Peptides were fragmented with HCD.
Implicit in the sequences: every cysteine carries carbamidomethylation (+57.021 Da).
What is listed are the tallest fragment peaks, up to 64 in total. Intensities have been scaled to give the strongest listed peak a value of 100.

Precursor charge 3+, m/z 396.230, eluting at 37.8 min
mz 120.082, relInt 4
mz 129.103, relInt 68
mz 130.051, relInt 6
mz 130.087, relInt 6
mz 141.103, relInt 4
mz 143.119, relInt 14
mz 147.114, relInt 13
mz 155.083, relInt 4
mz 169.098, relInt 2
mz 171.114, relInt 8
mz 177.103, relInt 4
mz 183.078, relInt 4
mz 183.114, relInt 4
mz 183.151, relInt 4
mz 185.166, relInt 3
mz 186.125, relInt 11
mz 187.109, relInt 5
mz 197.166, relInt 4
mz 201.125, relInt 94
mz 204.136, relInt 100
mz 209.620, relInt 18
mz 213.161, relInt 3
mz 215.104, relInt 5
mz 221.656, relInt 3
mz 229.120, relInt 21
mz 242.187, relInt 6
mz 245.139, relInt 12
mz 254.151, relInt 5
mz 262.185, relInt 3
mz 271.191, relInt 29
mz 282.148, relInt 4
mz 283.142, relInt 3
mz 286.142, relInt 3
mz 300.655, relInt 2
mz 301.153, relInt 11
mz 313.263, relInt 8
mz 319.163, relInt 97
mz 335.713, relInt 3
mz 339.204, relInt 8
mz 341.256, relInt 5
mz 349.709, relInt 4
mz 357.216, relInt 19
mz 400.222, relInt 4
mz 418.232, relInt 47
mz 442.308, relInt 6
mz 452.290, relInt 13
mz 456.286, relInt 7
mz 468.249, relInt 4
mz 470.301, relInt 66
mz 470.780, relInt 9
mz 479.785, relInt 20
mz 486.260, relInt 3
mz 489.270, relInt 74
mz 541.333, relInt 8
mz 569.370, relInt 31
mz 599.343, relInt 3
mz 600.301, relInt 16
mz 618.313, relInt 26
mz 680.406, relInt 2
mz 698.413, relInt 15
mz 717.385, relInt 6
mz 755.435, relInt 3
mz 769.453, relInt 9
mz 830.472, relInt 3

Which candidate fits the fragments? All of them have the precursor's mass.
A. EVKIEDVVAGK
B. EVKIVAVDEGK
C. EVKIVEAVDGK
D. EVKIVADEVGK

Option C. Matches among the b and y ions: 9 for A, 10 for B, 18 for C and 11 for D.

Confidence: 0.99
Labelled peaks:
  147.11 y1
  204.14 y2
  319.16 y3
  418.23 y4
  209.62 y4++
  489.27 y5
  245.14 y5++
  618.31 y6
  717.39 y7
  830.47 y8
  479.79 y9++
  229.12 b2
  357.22 b3
  470.30 b4
  569.37 b5
  698.41 b6
  349.71 b6++
  769.45 b7
  129.10 y1-H2O
  130.09 y1-NH3
  186.13 y2-H2O
  187.11 y2-NH3
  301.15 y3-H2O
  400.22 y4-H2O
  600.30 y6-H2O
  300.66 y6-H2O++
  470.78 y9-H2O++
  339.20 b3-H2O
  452.29 b4-H2O
  680.41 b6-H2O
  201.13 a2
  442.31 a4
  143.12 int. AV-CO
  171.11 int. AV
  185.17 int. IV-CO
  213.16 int. IV
  215.10 int. VD
  242.19 int. KI
  286.14 int. AVD
  341.26 int. VKI